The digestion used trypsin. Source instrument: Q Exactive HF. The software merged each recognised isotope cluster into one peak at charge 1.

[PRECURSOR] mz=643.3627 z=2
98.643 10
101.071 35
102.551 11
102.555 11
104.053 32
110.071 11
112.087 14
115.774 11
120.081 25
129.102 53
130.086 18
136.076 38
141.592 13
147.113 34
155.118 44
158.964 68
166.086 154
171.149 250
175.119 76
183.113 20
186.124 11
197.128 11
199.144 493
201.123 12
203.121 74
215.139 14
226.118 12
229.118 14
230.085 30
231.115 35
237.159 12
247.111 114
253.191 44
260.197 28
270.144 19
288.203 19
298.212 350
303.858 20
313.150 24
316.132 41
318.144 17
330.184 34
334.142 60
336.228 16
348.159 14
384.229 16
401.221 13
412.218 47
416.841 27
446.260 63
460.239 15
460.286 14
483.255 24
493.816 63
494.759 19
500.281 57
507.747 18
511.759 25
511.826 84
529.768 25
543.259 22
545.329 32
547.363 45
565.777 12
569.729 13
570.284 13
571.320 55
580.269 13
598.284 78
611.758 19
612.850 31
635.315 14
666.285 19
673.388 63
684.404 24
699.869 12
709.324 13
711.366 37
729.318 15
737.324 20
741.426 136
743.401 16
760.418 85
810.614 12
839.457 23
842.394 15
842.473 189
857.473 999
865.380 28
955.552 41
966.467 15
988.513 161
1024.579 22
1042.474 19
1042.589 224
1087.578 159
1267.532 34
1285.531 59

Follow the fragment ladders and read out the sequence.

At charge 2+, a precursor m/z of 643.3627 gives a neutral mass of 1284.711 Da.

Reading the y ions from the C-terminus, with water plus a proton (19.018) as the start:
y1 147.113: +128.095 = K
y2 260.197: +113.084 = L/I
y 446.260: +186.063 = a gap that fits W, or A + D, or E + G (order open)
y 545.329: +99.069 = V
y 673.388: +128.059 = a gap that fits Q, or A + G (order open)
y 760.418: +87.030 = S
y 857.473: +97.055 = P
y 988.513: +131.040 = M
y 1087.578: +99.065 = V
What remains between the final y ion and the whole peptide (MH+)? 198.14 = maybe V + V

b-ion series, N-terminus onward, starting at 1.007 (a proton):
b2 199.144: +198.137 = maybe V + V
b3 298.212: +99.068 = V

Combined: {198.137}VMPS{128.059}V{186.063}LK. These steps give only the mass of each gap. Leu and Ile weigh the same, so both are written L.

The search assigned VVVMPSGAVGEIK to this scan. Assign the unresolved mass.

VV accounts for the 198.137 gap (calc. 198.137).
GA accounts for the 128.059 gap (calc. 128.059).
GE accounts for the 186.063 gap (calc. 186.064).
The whole peptide comes to 1284.711 Da, against 1284.711 measured.

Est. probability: 99%
Peak assignments: 857.473: y9, 199.144: b2, 298.212: b3, 171.149: a2, 988.513: y10, 1087.578: y11, 760.418: y8, 203.121: int. VM-CO, 446.260: y4, 673.388: y7, 129.102: y1-H2O, 412.218: int. PSGAV, 316.132: int. MPS, 231.115: int. VM, 330.184: int. VVM, 147.113: y1, 545.329: y5, 104.053: Imm-M, 260.197: y2, 313.150: int. PSGA, 839.457: y9-H2O, 494.759: y10++, 130.086: y1-NH3